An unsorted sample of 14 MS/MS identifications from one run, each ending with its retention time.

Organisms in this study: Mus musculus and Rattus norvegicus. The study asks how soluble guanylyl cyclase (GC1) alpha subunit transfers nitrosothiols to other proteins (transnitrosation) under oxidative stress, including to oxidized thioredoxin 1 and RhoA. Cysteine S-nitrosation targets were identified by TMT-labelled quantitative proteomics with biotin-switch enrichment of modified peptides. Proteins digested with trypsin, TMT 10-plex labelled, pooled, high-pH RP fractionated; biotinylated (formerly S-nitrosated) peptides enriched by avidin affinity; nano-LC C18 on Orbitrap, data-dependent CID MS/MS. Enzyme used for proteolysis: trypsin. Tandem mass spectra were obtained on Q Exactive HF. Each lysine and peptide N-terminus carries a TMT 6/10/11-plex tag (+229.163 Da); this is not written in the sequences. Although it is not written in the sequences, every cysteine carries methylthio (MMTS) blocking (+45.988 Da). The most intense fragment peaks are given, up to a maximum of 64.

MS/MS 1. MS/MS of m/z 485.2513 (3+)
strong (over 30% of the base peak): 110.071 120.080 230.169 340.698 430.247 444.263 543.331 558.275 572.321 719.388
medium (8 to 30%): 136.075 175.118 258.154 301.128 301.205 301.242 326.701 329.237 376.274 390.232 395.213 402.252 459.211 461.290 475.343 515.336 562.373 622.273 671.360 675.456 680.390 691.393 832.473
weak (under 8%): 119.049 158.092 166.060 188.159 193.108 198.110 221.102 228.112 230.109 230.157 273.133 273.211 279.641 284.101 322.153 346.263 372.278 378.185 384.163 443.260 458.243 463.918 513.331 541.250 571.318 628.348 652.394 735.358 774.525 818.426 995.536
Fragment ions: 110.071 immonium H, 120.080 immonium F, 136.075 immonium Y, 158.092 y1-NH3, 175.118 y1, 198.110 y3-CH4SO^2, 230.109 y3^2, 230.169 cleaved tag, 258.154 y2-CH4SO, 273.133 internal YH-CO, 301.128 internal YH, 301.242 a1, 322.153 y2, 329.237 b1, 395.213 y3-CH4SO, 444.263 b2, 459.211 y3, 463.918 p-CH4SO^3, 558.275 y4-CH4SO, 572.321 b3, 622.273 y4, 671.360 y5-CH4SO, 691.393 a4, 719.388 b4, 735.358 y5, 818.426 y6-CH4SO, 832.473 b5, 995.536 b6
Best candidate: VDQFLYHM[Oxidation]R, probability 0.99
RT (min): 118.2

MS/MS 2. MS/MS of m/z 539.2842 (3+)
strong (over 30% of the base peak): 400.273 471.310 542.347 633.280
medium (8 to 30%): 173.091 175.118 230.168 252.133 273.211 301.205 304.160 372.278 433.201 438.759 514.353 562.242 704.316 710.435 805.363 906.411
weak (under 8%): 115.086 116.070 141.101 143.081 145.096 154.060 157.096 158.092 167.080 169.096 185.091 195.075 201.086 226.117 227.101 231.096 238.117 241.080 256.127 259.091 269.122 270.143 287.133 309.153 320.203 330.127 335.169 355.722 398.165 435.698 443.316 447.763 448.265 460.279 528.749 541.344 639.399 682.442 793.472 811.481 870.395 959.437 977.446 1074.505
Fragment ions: 115.086 internal AA-CO, 141.101 internal AP-CO, 143.081 internal AA, 145.096 internal AT-CO, 158.092 y1-NH3, 169.096 internal AP, 173.091 internal AT, 175.118 y1, 201.086 internal AE, 230.168 cleaved tag, 231.096 internal EE-CO, 241.080 internal EE-H2O, 252.133 internal PAT-H2O, 259.091 internal EE, 270.143 internal PAT, 273.211 a1, 287.133 y2-NH3, 301.205 b1, 304.160 y2, 330.127 internal AEE, 372.278 a2, 400.273 b2, 433.201 y3, 443.316 a3, 471.310 b3, 514.353 a4, 528.749 y10-H2O^2, 542.347 b4, 562.242 y4, 633.280 y5, 639.399 b5, 682.442 a6, 704.316 y6, 710.435 b6, 793.472 b7-H2O, 805.363 y7, 811.481 b7, 906.411 y8, 959.437 y9-H2O, 977.446 y9, 1074.505 y10
Best candidate: AVAAPATTAAEEER, probability 0.99
RT (min): 84.1

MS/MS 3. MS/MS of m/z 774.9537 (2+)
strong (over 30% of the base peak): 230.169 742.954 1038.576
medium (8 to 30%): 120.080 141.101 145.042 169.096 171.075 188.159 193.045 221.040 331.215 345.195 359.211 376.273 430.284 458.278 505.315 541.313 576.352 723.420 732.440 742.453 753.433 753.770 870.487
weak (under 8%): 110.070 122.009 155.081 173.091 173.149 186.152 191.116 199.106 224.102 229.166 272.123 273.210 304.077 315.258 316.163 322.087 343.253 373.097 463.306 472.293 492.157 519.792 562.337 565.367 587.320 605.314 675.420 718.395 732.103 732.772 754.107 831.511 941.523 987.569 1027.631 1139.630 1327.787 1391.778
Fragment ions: 230.169 cleaved tag, 331.215 a1, 359.211 b1, 376.273 y1, 430.284 a2, 458.278 b2, 505.315 y2, 541.313 b3-CH4SO, 562.337 y3, 605.314 b3, 675.420 y4, 718.395 b4, 732.440 y5, 742.954 p-CH4SO^2, 831.511 y6, 987.569 b7, 1027.631 y8-CH4SO
Best candidate: EVM[Oxidation]IVGIGEK, probability 0.99
RT (min): 144.2

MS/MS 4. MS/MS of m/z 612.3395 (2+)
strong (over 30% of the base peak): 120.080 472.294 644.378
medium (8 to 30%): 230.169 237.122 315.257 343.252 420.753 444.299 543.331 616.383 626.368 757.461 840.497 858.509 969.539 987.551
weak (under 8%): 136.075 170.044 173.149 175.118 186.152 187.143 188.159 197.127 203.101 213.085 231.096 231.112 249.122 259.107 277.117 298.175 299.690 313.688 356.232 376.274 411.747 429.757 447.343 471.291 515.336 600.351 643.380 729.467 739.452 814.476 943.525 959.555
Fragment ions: 120.080 immonium F, 203.101 internal TE-CO, 213.085 internal TE-H2O, 230.169 cleaved tag, 231.096 internal TE, 237.122 y2, 249.122 internal EF-CO, 259.107 internal EF-H2O, 277.117 internal EF, 315.257 a1, 343.252 b1, 444.299 a2, 472.294 b2, 515.336 a3, 543.331 b3, 616.383 a4, 626.368 b4-H2O, 644.378 b4, 729.467 a5, 739.452 b5-H2O, 757.461 b5, 840.497 b6-H2O, 858.509 b6, 959.555 a7, 969.539 b7-H2O, 987.551 b7
Best candidate: LEATITEFA, probability 0.99
RT (min): 171.4

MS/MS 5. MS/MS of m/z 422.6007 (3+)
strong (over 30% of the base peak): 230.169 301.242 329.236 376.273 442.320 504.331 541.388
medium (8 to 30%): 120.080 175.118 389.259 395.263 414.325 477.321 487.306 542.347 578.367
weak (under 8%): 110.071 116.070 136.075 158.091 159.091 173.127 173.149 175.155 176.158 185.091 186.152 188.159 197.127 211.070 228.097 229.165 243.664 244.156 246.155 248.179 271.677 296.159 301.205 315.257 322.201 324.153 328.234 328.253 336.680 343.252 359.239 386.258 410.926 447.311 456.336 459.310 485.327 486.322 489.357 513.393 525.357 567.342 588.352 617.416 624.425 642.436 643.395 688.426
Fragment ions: 230.169 cleaved tag, 301.242 a1, 329.236 b1, 376.273 y1, 414.325 a2, 442.320 b2, 459.310 y2-H2O, 477.321 y2, 513.393 a3, 541.388 b3, 578.367 y3, 624.425 b4-CH4SO, 688.426 b4
Best candidate: VIVM[Oxidation]TTK, probability 0.98
RT (min): 101.4

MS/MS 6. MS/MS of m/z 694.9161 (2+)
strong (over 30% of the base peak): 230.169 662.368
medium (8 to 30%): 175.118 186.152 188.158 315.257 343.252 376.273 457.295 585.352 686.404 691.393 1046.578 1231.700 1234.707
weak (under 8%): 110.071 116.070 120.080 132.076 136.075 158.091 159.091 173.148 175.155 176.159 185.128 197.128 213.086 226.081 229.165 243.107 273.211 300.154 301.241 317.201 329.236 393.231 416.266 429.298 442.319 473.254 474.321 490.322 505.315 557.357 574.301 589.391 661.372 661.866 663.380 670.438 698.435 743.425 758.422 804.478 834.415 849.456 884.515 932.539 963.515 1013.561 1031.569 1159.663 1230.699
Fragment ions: 159.091 immonium W, 230.169 cleaved tag, 315.257 a1, 343.252 b1, 376.273 y1, 429.298 a2, 457.295 b2, 505.315 y2, 557.357 a3, 585.352 b3, 670.438 a4, 686.404 p-NH3^2, 691.393 y3, 698.435 b4, 804.478 y4, 884.515 b5, 932.539 y5, 1013.561 b6, 1046.578 y6
Best candidate: LNQLWEK, probability 0.99
RT (min): 159.4

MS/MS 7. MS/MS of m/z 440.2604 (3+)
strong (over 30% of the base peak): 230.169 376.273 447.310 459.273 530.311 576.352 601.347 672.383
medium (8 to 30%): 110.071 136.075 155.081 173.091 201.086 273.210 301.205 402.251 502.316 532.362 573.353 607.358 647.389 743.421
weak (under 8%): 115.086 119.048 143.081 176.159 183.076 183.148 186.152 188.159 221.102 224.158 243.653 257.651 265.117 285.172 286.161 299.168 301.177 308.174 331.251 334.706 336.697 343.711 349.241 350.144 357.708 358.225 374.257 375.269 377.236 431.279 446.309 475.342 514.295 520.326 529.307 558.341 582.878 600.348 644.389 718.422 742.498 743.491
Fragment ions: 115.086 internal AA-CO, 143.081 internal AA, 173.091 internal AE-CO, 183.076 internal AE-H2O, 201.086 internal AE, 224.158 y2^2, 230.169 cleaved tag, 273.210 a1, 301.205 b1, 374.257 a2, 376.273 y1, 402.251 b2, 431.279 a3, 447.310 y2, 459.273 b3, 502.316 a4, 530.311 b4, 558.341 y3-H2O, 573.353 a5, 576.352 y3, 601.347 b5, 644.389 a6, 647.389 y4, 672.383 b6, 718.422 y5, 743.421 b7
Best candidate: ATGAAAAEAK, probability 0.99
RT (min): 66.3

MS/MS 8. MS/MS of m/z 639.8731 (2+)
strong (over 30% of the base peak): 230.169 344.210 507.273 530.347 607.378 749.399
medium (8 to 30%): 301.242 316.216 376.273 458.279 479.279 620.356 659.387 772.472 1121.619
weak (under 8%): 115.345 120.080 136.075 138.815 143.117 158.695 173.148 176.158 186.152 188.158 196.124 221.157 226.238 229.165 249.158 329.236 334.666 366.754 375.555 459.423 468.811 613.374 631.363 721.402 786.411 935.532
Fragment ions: 136.075 immonium Y, 230.169 cleaved tag, 316.216 a1, 344.210 b1, 376.273 y1, 479.279 a2, 507.273 b2, 530.347 y3, 620.356 b3, 631.363 p-NH3^2, 659.387 y4, 721.402 a4, 749.399 b4, 772.472 y5, 935.532 y6
Best candidate: NYLEPGK, probability 0.99
RT (min): 105.4

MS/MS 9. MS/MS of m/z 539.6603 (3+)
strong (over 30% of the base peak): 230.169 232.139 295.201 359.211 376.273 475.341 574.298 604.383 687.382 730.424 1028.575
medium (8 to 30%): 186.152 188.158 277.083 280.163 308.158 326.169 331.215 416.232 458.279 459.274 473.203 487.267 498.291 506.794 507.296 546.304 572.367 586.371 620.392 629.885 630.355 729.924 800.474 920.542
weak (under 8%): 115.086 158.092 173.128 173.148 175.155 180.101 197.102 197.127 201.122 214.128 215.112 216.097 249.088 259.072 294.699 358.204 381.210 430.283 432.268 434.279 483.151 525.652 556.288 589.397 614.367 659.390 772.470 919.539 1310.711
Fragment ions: 173.128 internal SI-CO, 201.122 internal SI, 214.128 internal GR, 216.097 internal GAS, 230.169 cleaved tag, 295.201 y3^2, 331.215 a1, 359.211 b1, 376.273 y1, 416.232 b2, 459.274 a3, 487.267 b3, 546.304 a4, 556.288 b4-H2O, 572.367 y3-NH3, 574.298 b4, 589.397 y3, 629.885 y10^2, 659.390 a5, 687.382 b5, 772.470 a6, 800.474 b6, 1028.575 b8
Best candidate: EGASILLDGRK, probability 0.99
RT (min): 115.5

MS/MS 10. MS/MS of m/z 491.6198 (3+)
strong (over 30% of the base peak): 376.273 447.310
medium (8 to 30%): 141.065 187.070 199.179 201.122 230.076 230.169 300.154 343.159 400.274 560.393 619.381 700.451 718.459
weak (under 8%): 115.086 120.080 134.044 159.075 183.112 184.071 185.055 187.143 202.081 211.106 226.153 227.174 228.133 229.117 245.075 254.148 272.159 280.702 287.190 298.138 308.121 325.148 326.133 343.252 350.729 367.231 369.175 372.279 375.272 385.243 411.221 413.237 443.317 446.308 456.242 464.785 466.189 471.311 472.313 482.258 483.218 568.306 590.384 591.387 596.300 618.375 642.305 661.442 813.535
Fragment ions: 120.080 immonium F, 141.065 internal AS-H2O, 159.075 internal AS, 183.112 internal SI-H2O, 201.122 internal SI, 230.169 cleaved tag, 254.148 internal ASI-H2O, 272.159 internal ASI, 280.702 y3^2, 350.729 y5-H2O^2, 376.273 y1, 447.310 y2, 483.218 internal TYFA, 560.393 y3, 700.451 y5-H2O, 718.459 y5
Best candidate: NTYFASIAK, probability 0.85
RT (min): 165.2

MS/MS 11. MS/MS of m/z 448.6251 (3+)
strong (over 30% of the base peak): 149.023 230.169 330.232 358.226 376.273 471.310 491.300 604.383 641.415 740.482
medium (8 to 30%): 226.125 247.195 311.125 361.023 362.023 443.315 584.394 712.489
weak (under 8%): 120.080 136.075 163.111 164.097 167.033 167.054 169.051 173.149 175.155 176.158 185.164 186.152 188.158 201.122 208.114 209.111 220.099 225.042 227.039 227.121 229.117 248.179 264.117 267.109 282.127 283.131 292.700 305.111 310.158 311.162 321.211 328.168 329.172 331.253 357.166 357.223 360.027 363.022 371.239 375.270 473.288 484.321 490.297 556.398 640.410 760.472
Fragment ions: 201.122 internal ID-CO, 229.117 internal ID, 230.169 cleaved tag, 330.232 a1, 358.226 b1, 376.273 y1, 443.315 a2, 471.310 b2, 473.288 y2-H2O, 491.300 y2, 556.398 a3, 584.394 b3, 604.383 y3, 641.415 b4, 712.489 a5, 740.482 b5, 760.472 y5
Best candidate: QILGVIDK, probability 0.99
RT (min): 154.8

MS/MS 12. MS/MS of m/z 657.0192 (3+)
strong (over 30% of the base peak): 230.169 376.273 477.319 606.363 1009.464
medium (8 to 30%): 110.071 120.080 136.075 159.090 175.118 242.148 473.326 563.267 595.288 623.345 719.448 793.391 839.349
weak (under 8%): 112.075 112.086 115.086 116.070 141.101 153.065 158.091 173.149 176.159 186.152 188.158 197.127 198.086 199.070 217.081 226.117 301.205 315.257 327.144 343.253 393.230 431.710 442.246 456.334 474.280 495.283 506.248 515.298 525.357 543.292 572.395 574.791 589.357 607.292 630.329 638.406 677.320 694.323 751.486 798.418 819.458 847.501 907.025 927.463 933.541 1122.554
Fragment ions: 230.169 cleaved tag, 376.273 y1, 442.246 b2-CH4SO, 477.319 y2, 506.248 b2, 543.292 b3-CH4SO, 606.363 y3, 607.292 b3, 630.329 b4-CH4SO, 694.323 b4, 719.448 y4, 793.391 b5, 847.501 y5, 1009.464 b7, 1122.554 b8
Best candidate: M[Oxidation]ETSVSEIQIETK, probability 0.99
RT (min): 130.1

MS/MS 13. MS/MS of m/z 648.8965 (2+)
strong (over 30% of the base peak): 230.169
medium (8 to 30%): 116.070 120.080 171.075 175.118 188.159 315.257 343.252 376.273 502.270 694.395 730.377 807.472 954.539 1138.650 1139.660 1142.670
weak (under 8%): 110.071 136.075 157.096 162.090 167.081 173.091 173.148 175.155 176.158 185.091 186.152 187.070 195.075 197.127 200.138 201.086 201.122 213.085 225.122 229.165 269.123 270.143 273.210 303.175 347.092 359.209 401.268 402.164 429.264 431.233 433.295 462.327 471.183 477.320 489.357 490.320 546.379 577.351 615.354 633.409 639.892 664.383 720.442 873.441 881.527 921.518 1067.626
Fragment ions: 120.080 immonium F, 230.169 cleaved tag, 315.257 a1, 343.252 b1, 376.273 y1, 462.327 a2, 489.357 y2, 490.320 b2, 546.379 y3, 577.351 b3, 633.409 y4, 639.892 p-H2O^2, 664.383 b4, 720.442 y5, 807.472 y6, 921.518 b7, 954.539 y7
Best candidate: LFSSSGLK, probability 0.99
RT (min): 143.5

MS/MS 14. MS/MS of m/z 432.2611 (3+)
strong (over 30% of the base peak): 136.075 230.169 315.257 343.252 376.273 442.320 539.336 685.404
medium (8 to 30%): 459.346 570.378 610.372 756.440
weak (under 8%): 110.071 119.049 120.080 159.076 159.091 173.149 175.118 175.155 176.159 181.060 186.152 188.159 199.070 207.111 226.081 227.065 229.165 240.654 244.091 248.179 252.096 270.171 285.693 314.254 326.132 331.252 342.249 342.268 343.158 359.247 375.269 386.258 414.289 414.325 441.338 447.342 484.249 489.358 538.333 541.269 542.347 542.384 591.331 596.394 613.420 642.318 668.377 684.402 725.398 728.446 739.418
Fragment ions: 136.075 immonium Y, 230.169 cleaved tag, 244.091 internal QD, 270.171 y2^2, 315.257 a1, 343.158 internal VQD, 343.252 b1, 359.247 y1-NH3, 376.273 y1, 414.325 a2, 442.320 b2, 539.336 y2, 542.384 a3, 570.378 b3, 610.372 y3, 668.377 b4-NH3, 685.404 b4, 725.398 y4, 728.446 a5, 739.418 b5-NH3, 756.440 b5
Best candidate: IVQDAYK, probability 0.99
Probable co-eluting peptide: IAQITGPPDR (3+, m/z 432.92): 175.118 y1, 414.289 b2, 484.249 y4, 541.269 y5, 542.347 b3, 642.318 y6
RT (min): 109.9